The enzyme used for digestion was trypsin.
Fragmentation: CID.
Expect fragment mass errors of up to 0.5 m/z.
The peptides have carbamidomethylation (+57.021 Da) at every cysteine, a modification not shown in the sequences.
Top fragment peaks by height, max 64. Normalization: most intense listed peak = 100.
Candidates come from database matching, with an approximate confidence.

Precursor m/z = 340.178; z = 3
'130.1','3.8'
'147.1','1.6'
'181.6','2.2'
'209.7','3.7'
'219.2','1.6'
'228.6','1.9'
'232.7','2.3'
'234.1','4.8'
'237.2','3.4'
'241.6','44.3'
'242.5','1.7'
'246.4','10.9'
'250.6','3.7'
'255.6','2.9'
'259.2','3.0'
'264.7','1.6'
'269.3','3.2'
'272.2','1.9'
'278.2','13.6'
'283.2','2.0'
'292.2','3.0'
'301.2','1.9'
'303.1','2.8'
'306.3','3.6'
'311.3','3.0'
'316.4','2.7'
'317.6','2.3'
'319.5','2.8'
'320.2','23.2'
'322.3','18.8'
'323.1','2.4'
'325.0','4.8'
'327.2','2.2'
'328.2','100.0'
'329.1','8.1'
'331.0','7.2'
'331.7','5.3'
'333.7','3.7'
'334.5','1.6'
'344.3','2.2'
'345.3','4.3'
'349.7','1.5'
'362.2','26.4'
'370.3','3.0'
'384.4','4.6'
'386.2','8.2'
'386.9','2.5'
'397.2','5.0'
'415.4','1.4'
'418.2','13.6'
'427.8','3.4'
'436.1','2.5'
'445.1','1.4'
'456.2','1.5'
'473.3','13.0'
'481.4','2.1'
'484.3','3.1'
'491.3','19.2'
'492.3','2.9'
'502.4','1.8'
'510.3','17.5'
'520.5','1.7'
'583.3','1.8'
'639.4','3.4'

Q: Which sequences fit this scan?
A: EREIEQSK (confidence 0.99)

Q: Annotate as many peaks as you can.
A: 234.1 (y2), 246.4 (y4^2), 320.2 (b5-H2O^2), 362.2 (y3), 397.2 (b3-H2O), 473.3 (y4-H2O), 491.3 (y4), 492.3 (y4+i), 510.3 (b4-H2O)

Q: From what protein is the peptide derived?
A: Large ribosomal subunit protein uL29 (rpmC, P66172), residues 59 to 66.

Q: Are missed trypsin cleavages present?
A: The chain stayed uncut after R2, which makes 1.